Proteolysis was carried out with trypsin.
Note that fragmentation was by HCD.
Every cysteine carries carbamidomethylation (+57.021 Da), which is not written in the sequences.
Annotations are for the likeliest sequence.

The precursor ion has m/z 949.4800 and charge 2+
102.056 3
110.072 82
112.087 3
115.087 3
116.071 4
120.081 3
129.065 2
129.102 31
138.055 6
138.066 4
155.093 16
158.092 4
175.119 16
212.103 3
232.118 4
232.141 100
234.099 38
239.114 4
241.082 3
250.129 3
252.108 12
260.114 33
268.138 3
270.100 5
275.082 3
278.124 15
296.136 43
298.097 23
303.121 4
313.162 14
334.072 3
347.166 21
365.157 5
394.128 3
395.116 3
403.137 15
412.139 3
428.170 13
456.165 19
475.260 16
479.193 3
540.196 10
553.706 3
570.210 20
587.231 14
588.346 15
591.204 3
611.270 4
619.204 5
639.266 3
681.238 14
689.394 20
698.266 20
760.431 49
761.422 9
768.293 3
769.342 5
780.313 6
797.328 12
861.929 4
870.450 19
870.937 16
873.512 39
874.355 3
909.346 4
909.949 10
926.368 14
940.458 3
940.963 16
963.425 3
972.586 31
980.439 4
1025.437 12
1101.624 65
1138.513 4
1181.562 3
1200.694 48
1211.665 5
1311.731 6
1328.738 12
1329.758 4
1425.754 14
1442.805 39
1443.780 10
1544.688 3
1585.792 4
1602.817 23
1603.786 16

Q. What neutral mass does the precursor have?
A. Evaluating 2 × (m/z − 1.00728) gives 1896.945 Da.

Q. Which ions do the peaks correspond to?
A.
y1 +R 175.119
y2 +G 232.141
y3 +D 347.166
y4 +K 475.260
y5 +L 588.346
y6 +T 689.394
y7 +A 760.431
y8 +I 873.512
y9 +V 972.586
y10 +E 1101.624
y11 +V 1200.694
y12 +Q 1328.738
y13 +N 1442.805
y14 +C 1602.817
y15++ +H 870.450
b3 +GTH 296.136
b4 +C 456.165
b5 +N 570.210
b6 +Q 698.266
b7 +V 797.328
b8 +E 926.368
b9 +V 1025.437
b10 +I 1138.513
y1-NH3 158.092
y12-NH3 1311.731
y13-NH3 1425.754
y14-NH3 1585.792
y15-NH3++ 861.929
b3-H2O 278.124
b6-NH3 681.238
b7-NH3 780.313
b8-NH3 909.346
a3 268.138
a4 428.170
a7 769.342
p-NH3++ 940.963
internal TH 239.114
internal HC-CO 270.100
internal CN 275.082
internal HC 298.097
internal CNQ 403.137
internal HCN 412.139
internal HCNQ 540.196
imm. E 102.056
imm. H 110.072
imm. R-NH3 112.087

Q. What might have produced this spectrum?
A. GTHCNQVEVIATLKDGR (very strong)